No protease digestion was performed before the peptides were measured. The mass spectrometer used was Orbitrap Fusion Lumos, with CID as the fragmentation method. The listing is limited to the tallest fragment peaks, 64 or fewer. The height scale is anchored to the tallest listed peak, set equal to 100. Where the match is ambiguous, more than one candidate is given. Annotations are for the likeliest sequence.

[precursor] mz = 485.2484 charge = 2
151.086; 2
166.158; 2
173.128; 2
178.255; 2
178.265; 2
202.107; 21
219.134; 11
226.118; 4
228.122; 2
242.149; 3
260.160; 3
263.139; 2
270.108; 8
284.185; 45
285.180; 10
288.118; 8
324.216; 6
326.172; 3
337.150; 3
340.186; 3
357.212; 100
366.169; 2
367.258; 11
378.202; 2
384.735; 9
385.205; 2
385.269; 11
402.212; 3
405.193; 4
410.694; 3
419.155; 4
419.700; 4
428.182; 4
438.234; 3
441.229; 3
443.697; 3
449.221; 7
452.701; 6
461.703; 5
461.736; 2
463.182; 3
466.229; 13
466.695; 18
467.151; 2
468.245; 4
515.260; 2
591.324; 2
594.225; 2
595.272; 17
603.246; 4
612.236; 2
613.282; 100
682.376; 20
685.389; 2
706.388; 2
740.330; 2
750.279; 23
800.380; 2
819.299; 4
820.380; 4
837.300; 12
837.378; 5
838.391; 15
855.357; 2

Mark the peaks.
y2 +QL at 260.160 | y3 +P at 357.212 | y6 +PVE at 682.376 | b3 +EAS at 288.118 | b6 +PVE at 613.282 | b8 +PQ at 838.391 | y2-H2O at 242.149 | y3-NH3 at 340.186 | y4-H2O at 468.245 | b3-H2O at 270.108 | b5-H2O at 466.229 | b6-H2O at 595.272 | b8-H2O at 820.380 | int PQ at 226.118 | int PVE at 326.172

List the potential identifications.
EASPVEPQL - confident, 99%

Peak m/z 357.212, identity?
The ion y3 accounts for m/z 357.212: the last 3 residues (PQL), charge 1+.

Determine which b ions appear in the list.
b3, b6 and b8.

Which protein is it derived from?
Protein PRRC2A (PRRC2A, P48634), residues 585 to 593.

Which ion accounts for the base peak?
What appears at m/z 357.212 is y3, namely the last 3 residues (PQL), charge 1+.